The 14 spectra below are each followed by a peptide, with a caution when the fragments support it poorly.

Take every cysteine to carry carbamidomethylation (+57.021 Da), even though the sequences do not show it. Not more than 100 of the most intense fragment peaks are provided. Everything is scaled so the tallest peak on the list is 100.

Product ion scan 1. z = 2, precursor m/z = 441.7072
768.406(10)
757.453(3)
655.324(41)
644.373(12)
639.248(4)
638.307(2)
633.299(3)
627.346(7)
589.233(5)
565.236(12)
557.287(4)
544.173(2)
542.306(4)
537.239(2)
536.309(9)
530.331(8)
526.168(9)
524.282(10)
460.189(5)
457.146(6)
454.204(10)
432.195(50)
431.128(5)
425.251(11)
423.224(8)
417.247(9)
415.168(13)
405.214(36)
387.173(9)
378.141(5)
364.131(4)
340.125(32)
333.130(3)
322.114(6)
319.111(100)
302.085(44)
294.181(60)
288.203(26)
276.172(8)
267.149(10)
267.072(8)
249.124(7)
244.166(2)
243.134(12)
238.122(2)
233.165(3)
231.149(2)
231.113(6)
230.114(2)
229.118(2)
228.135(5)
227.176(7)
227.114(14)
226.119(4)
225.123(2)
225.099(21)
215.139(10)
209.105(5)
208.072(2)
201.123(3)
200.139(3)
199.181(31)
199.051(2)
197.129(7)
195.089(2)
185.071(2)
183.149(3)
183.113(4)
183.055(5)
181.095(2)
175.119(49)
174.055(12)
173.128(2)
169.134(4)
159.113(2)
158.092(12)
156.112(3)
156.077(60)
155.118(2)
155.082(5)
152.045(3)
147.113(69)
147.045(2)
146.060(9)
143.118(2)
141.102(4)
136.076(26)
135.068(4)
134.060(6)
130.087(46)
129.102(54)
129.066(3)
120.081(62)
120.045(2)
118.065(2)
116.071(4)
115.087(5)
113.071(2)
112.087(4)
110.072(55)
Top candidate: unassigned
Precursor neutral mass: 881.400 Da

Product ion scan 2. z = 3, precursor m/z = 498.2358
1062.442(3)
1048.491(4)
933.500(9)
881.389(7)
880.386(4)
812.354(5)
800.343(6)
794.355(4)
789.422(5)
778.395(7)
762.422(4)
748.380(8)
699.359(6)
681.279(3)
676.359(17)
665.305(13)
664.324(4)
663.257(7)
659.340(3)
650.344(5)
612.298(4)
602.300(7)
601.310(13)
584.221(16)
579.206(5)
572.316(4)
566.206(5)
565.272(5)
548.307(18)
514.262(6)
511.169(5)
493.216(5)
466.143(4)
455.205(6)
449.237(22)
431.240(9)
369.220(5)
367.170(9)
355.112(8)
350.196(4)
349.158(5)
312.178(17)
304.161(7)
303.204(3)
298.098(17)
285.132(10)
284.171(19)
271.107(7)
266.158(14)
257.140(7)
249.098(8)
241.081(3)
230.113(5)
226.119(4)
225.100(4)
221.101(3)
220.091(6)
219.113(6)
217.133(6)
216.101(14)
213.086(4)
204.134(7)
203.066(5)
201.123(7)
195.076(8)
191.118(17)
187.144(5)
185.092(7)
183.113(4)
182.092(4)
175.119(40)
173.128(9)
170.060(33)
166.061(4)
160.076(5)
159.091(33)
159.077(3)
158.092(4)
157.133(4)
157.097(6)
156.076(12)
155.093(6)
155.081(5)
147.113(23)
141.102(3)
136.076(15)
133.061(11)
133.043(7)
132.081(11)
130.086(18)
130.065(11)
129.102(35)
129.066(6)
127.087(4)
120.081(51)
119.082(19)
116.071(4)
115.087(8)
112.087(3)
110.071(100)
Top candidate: WEEDGSLQVHHR
Chance of being right: 0.95
Matched intensity: 26% | Cleavages seen: 6 of 11 | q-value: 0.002 | Source protein: SFRICE_020238 (LOC118278970, A0A2H1V0T4) | Location: 44-55 | Organism: Spodoptera frugiperda | Precursor neutral mass: 1491.686 Da
Peak identities:
- 110.071: immonium H
- 112.087: immonium R-NH3
- 158.092: y1-NH3
- 159.091: immonium W
- 175.119: y1
- 312.178: y2
- 449.237: y3
- 548.307: y4
- 659.340: y5-NH3
- 676.359: y5
- 933.500: y8

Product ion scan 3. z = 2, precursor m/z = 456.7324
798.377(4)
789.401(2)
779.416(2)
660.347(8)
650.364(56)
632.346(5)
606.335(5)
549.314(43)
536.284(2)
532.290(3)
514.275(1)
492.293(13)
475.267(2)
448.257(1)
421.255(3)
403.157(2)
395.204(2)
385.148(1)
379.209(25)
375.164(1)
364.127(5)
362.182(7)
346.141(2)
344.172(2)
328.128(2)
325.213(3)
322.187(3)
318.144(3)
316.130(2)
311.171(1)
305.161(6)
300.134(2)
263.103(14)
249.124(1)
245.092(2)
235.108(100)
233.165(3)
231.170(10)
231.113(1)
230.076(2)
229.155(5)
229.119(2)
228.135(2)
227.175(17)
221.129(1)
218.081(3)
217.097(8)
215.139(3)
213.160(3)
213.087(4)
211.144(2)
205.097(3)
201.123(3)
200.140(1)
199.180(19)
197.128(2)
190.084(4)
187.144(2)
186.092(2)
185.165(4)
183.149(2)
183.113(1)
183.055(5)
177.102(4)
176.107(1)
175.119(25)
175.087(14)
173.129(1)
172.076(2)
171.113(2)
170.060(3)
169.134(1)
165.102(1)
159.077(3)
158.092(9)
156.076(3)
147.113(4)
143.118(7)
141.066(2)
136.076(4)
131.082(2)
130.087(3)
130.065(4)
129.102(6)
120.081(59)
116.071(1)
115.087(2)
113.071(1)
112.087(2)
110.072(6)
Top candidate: DFTGLGFR
Chance of being right: 0.98
Matched intensity: 66% | Cleavages seen: 6 of 7 | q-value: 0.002 | Source protein: Uncharacterized protein LOC118276612 (LOC118276612, A0A9R0DFM9) | Location: 140-147 | Organism: Spodoptera frugiperda | Precursor neutral mass: 911.450 Da
Peak identities:
- 112.087: immonium R-NH3
- 120.081: immonium F
- 131.082: int. TG-CO
- 141.066: int. TG-H2O
- 143.118: int. GL-CO
- 158.092: y1-NH3
- 159.077: int. TG
- 171.113: int. GL
- 175.119: y1
- 177.102: int. GF-CO
- 205.097: int. GF
- 221.129: int. FT-CO
- 228.135: int. GLG
- 231.113: int. FT-H2O
- 235.108: a2
- 245.092: b2-H2O
- 249.124: int. FT
- 263.103: b2
- 305.161: y2-NH3
- 322.187: y2
- 346.141: b3-H2O
- 362.182: y3-NH3
- 379.209: y3
- 403.157: b4-H2O
- 475.267: y4-NH3
- 492.293: y4
- 532.290: y5-NH3
- 549.314: y5
- 632.346: y6-H2O
- 650.364: y6
- 779.416: y7-H2O

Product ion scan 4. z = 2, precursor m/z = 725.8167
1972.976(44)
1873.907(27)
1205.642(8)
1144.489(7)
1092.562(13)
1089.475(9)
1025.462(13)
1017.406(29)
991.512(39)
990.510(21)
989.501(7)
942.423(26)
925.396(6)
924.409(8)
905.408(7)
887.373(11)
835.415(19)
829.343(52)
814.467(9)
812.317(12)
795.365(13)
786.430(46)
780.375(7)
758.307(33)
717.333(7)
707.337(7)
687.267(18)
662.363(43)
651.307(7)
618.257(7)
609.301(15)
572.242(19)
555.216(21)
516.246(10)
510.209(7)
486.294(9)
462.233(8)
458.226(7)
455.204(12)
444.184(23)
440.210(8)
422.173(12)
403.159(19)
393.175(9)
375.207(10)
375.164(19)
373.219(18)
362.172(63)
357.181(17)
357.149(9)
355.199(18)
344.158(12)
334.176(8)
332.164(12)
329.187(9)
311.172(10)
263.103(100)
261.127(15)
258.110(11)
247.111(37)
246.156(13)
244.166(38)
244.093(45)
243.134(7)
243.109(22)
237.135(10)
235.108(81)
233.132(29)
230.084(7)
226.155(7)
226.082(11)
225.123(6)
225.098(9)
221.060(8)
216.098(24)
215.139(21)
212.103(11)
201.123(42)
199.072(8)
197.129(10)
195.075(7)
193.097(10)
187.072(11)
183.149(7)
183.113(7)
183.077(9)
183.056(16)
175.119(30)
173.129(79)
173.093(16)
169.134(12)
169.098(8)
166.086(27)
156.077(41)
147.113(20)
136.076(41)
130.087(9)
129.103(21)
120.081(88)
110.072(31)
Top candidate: unidentified
Precursor neutral mass: 1449.619 Da

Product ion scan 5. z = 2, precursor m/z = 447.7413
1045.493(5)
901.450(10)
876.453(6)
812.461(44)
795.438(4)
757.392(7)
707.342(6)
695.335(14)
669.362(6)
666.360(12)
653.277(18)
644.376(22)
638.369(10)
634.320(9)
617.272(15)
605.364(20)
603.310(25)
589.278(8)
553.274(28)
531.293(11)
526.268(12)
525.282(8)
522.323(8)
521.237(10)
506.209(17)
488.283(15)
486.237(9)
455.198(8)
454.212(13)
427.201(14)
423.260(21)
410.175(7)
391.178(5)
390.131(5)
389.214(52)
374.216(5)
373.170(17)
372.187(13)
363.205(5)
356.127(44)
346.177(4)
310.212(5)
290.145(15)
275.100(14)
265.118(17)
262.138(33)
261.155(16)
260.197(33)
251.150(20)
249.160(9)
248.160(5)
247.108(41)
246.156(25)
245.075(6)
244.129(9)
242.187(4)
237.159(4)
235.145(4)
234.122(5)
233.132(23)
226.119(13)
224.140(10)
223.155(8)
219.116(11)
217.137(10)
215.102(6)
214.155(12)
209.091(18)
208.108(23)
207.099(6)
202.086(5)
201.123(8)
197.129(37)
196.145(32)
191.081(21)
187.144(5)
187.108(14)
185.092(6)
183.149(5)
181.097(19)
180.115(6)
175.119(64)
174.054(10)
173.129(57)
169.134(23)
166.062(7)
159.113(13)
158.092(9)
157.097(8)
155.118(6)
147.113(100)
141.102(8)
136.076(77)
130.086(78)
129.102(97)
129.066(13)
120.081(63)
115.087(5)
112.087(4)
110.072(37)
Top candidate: QPM(+15.99)VYLK
Chance of being right: 0.90
Matched intensity: 32% | Cleavages seen: 5 of 6 | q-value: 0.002 | Precursor neutral mass: 893.468 Da
Peak identities:
- 129.102: y1-H2O
- 130.086: y1-NH3
- 136.076: immonium Y
- 147.113: y1
- 208.108: b2-H2O
- 209.091: b2-NH3
- 226.119: b2
- 242.187: y2-H2O
- 260.197: y2
- 356.127: b3-NH3
- 410.175: int. M(+15.99)VY
- 423.260: y3
- 454.212: b4-H2O
- 455.198: b4-NH3
- 522.323: y4
- 605.364: y5-CH4SO
- 617.272: b5-H2O
- 669.362: y5

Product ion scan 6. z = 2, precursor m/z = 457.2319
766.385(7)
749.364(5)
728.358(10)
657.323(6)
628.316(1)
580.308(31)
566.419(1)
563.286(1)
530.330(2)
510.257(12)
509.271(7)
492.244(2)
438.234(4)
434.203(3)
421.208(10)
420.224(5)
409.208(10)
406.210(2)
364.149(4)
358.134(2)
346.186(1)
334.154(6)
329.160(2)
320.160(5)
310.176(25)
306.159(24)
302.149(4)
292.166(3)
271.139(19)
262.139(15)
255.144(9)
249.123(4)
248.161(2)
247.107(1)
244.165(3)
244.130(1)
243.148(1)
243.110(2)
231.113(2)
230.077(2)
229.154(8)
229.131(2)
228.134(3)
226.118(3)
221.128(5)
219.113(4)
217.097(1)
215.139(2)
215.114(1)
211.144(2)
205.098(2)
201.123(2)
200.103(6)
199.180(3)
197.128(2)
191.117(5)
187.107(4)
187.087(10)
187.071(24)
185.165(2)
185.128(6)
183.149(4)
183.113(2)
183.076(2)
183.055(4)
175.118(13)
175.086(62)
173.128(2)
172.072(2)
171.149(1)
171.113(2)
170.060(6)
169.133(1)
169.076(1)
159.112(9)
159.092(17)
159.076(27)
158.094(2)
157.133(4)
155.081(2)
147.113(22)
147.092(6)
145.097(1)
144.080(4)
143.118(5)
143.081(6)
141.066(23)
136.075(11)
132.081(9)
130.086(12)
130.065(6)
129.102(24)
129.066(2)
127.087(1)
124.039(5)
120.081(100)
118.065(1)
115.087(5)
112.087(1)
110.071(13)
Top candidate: FWAAQYK
Chance of being right: 0.98
Matched intensity: 44% | Cleavages seen: 6 of 6 | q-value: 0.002 | Precursor neutral mass: 912.449 Da
Peak identities:
- 120.081: immonium F
- 129.102: y1-H2O
- 130.086: y1-NH3
- 136.075: immonium Y
- 147.113: y1
- 159.092: immonium W
- 271.139: int. AAQ
- 292.166: y2-H2O
- 306.159: a2
- 310.176: y2
- 329.160: int. WAA
- 334.154: b2
- 420.224: y3-H2O
- 421.208: y3-NH3
- 434.203: int. AAQY
- 438.234: y3
- 492.244: y4-NH3
- 509.271: y4
- 563.286: y5-NH3
- 580.308: y5
- 749.364: y6-NH3
- 766.385: y6

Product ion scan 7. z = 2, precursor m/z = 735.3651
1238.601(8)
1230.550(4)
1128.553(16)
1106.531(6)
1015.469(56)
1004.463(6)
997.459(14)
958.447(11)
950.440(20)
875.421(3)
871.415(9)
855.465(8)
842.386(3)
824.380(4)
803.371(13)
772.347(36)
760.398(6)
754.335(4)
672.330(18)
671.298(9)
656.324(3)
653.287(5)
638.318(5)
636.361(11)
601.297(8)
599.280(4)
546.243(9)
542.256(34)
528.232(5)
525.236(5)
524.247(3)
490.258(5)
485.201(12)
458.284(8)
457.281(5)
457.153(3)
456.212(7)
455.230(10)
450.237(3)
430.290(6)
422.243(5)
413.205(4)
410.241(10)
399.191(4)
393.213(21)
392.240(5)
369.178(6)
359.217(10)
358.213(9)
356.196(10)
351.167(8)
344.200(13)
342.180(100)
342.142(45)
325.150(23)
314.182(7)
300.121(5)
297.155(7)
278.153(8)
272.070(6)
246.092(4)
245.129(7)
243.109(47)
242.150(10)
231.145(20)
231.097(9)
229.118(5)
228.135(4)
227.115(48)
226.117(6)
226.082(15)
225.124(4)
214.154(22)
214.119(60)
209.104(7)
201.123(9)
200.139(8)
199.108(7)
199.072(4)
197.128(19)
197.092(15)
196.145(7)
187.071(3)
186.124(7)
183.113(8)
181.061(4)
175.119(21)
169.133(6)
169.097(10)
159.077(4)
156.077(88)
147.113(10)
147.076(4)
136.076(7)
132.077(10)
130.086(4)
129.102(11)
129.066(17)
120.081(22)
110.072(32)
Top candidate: unassigned
Precursor neutral mass: 1468.716 Da

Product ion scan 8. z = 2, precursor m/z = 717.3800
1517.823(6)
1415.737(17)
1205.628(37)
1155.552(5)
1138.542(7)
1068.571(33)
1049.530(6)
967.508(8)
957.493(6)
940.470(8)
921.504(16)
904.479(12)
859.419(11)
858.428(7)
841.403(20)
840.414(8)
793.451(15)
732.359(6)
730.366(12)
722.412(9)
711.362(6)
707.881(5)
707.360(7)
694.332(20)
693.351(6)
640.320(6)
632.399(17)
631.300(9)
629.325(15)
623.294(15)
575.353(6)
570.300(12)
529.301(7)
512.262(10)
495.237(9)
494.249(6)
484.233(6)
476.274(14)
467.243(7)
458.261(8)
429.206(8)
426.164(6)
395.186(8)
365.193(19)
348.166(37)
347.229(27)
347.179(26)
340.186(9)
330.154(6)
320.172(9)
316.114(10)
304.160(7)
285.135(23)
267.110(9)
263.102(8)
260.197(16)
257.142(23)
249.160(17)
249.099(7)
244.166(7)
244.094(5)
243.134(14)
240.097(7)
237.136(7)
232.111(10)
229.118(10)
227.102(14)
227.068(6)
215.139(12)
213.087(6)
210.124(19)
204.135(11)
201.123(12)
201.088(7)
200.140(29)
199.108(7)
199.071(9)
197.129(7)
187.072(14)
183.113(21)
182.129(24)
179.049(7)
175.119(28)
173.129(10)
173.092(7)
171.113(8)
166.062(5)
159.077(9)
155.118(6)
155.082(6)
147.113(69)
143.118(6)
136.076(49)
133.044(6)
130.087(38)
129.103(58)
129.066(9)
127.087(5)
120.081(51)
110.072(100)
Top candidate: unassigned
Precursor neutral mass: 1432.745 Da

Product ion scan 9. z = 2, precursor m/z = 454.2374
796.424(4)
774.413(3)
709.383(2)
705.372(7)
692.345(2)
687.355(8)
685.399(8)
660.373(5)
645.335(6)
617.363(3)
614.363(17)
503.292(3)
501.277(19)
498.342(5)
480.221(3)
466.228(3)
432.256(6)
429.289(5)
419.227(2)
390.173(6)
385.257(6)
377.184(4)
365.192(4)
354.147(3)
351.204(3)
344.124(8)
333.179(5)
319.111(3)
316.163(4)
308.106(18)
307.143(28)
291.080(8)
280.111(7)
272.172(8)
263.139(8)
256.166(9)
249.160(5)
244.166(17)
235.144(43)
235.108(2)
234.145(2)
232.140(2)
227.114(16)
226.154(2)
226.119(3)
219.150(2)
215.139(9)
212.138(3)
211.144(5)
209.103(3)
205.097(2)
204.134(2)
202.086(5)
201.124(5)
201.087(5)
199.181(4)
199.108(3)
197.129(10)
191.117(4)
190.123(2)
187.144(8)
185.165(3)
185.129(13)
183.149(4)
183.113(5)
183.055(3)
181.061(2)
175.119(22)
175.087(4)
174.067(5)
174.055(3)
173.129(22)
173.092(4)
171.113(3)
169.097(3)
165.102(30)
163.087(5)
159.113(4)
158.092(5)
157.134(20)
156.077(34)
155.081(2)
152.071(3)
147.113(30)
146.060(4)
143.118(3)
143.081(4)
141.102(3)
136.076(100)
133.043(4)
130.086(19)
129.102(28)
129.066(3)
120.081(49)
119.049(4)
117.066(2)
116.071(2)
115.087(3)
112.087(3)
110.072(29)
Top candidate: no reliable match
Precursor neutral mass: 906.460 Da

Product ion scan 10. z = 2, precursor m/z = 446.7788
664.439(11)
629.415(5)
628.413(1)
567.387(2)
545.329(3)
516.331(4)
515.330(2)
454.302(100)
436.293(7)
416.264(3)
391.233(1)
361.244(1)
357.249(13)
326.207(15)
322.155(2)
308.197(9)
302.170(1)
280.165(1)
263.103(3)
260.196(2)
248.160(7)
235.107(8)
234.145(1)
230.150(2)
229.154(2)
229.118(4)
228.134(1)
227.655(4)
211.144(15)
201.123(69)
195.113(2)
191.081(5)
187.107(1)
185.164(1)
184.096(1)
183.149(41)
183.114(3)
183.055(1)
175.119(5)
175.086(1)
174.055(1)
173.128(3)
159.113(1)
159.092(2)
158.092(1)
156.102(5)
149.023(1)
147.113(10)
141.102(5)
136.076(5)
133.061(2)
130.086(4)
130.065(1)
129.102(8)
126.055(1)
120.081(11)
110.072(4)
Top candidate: DIPIPPLK
Chance of being right: 0.95
Matched intensity: 71% | Cleavages seen: 6 of 7 | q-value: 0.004 | Precursor neutral mass: 891.543 Da
Peak identities:
- 129.102: y1-H2O
- 130.086: y1-NH3
- 147.113: y1
- 183.149: int. IP-CO
- 195.113: int. PP
- 201.123: a2
- 211.144: int. IP
- 227.655: y4^2+
- 229.118: b2
- 260.196: y2
- 308.197: int. PIP
- 357.249: y3
- 436.293: y4-H2O
- 454.302: y4
- 567.387: y5
- 664.439: y6

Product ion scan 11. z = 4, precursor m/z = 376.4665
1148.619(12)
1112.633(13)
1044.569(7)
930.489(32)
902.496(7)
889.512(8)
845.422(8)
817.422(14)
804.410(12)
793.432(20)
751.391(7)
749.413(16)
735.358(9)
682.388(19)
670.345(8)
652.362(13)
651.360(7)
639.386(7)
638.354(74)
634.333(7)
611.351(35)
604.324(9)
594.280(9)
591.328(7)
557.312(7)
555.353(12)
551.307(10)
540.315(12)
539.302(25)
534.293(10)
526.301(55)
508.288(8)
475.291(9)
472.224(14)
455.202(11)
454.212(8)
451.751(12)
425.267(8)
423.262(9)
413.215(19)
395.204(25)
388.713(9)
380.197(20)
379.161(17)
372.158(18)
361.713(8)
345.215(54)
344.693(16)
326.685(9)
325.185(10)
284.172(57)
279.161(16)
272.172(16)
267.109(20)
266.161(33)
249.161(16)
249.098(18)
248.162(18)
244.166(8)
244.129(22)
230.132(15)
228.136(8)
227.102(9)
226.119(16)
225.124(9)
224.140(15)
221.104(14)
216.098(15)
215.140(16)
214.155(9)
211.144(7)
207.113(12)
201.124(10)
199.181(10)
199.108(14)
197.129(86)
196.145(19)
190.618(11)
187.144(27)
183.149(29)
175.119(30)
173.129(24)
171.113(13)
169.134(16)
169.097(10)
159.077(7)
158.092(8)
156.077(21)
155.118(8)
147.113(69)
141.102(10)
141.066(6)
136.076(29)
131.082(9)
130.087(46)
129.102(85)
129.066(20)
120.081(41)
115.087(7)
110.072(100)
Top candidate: QLINADRHPLPTK
Chance of being right: 0.95
Matched intensity: 26% | Cleavages seen: 6 of 12 | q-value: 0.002 | Precursor neutral mass: 1501.837 Da
Peak identities:
- 110.072: immonium H
- 129.102: y1-H2O
- 130.087: y1-NH3
- 147.113: y1
- 214.155: a2
- 224.140: b2-H2O
- 225.124: b2-NH3
- 248.162: y2
- 345.215: y3
- 540.315: b5
- 555.353: y5
- 793.432: b7-H2O
- 930.489: b8-H2O
- 1148.619: y10

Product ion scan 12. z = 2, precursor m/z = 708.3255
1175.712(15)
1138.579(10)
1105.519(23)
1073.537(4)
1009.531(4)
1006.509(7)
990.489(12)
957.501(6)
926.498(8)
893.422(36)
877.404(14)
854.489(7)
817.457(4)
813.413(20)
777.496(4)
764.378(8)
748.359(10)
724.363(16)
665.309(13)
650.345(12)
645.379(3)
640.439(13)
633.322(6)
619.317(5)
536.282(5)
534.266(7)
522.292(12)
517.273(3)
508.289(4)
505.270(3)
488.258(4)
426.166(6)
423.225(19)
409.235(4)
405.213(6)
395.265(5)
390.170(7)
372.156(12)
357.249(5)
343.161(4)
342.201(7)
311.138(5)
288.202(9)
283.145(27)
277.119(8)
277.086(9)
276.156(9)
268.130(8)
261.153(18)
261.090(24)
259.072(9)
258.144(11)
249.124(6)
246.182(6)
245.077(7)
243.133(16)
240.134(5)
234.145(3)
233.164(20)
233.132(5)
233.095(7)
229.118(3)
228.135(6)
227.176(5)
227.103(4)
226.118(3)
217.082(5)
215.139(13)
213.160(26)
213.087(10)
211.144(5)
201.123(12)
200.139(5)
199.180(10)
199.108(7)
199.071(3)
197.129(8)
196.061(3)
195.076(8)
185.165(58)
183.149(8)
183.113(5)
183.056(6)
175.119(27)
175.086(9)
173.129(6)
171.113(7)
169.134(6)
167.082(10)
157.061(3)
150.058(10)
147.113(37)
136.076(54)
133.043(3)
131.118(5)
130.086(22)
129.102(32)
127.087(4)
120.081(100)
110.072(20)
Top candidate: unassigned
Precursor neutral mass: 1414.636 Da

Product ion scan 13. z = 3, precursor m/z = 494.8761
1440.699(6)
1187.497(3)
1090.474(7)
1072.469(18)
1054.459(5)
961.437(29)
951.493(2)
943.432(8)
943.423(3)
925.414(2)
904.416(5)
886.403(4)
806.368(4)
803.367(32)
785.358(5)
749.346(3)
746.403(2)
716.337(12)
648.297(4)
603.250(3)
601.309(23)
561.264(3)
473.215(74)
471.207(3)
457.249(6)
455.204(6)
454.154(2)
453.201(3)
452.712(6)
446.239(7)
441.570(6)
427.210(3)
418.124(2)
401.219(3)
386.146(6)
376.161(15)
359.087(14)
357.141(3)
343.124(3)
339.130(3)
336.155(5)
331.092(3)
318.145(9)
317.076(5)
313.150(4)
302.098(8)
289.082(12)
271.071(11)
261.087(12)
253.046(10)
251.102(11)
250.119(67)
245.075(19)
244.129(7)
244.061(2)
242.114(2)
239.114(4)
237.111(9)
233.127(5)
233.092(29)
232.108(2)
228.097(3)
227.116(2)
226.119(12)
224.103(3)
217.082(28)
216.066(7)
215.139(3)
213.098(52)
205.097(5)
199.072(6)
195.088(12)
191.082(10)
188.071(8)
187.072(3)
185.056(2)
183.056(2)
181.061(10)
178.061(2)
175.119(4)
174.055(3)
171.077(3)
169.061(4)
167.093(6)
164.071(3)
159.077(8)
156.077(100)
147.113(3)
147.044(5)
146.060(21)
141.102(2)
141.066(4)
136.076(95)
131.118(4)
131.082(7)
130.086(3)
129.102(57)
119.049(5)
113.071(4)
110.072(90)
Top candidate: no reliable match
Precursor neutral mass: 1481.606 Da

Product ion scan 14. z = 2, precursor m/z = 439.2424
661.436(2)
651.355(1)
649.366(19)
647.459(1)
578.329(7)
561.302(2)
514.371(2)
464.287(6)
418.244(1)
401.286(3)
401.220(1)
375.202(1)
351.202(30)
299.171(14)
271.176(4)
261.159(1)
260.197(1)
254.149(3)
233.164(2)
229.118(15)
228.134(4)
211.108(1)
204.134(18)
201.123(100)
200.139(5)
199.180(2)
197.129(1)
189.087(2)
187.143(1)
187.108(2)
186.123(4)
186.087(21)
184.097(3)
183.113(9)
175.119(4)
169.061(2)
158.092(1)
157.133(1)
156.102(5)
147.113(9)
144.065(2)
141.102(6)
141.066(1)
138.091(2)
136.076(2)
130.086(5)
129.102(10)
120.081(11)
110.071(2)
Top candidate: DLANIFGK
Chance of being right: 0.98
Matched intensity: 81% | Cleavages seen: 6 of 7 | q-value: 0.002 | Precursor neutral mass: 876.470 Da
Peak identities:
- 120.081: immonium F
- 129.102: y1-H2O
- 130.086: y1-NH3
- 147.113: y1
- 158.092: int. AN-CO
- 186.087: int. AN
- 186.123: y2-H2O
- 187.108: y2-NH3
- 200.139: int. NI-CO
- 201.123: a2
- 204.134: y2
- 211.108: b2-H2O
- 228.134: int. NI
- 229.118: b2
- 233.164: int. IF-CO
- 261.159: int. IF
- 299.171: int. LAN
- 351.202: y3
- 375.202: int. NIF
- 464.287: y4
- 561.302: y5-NH3
- 578.329: y5
- 649.366: y6

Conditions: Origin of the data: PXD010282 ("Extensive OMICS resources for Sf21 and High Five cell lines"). The study covers Spodoptera frugiperda and Trichoplusia ni. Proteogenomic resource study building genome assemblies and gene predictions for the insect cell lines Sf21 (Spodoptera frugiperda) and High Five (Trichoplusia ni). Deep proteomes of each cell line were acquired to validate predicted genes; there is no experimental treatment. Digestion enzyme: trypsin. The software merged each recognised isotope cluster into one peak at charge 1.